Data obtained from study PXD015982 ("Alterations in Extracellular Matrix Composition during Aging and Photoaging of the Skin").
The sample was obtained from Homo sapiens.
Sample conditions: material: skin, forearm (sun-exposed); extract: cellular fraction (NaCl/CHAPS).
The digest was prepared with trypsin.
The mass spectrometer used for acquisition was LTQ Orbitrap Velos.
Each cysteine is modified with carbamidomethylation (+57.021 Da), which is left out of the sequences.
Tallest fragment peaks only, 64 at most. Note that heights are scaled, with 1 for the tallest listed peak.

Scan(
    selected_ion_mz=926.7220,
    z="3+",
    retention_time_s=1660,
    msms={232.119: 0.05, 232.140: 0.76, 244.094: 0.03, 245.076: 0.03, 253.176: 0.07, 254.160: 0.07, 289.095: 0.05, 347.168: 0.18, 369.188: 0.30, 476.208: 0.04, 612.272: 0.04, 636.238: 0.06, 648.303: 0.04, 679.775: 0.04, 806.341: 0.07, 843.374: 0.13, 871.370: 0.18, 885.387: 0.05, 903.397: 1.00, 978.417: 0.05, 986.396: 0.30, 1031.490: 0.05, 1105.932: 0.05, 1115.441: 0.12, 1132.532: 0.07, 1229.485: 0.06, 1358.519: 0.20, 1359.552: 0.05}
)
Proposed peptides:
1. RPDGEGCVDENECQTKPGICEN(+0.98)GR | very high
Formula: C107H172N36O45S3; Error: +0.1 ppm; Matched intensity: 92%; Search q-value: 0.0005; Source protein: Fibrillin-1 (FBN1, P35555); Location: 2283-2306; Taxon: Homo sapiens; Observed mass: 2777.144 Da; Order not shown by the fragments: R1-P2, G4-G6, C7-V8, C13-Q14, G18-I19, G23-R24
What each peak is:
903.40: y8
232.14: y2
369.19: b3
986.40: b9
1358.52: b12
347.17: y3
871.37: b8
843.37: a8
1115.44: b10
806.34: y7
1132.53: y10
254.16: b2
1229.49: b11
636.24: y5
885.39: y8-H2O
1031.49: y9
289.10: CQ internal
476.21: y4
612.27: b6
245.08: DE internal
244.09: EN internal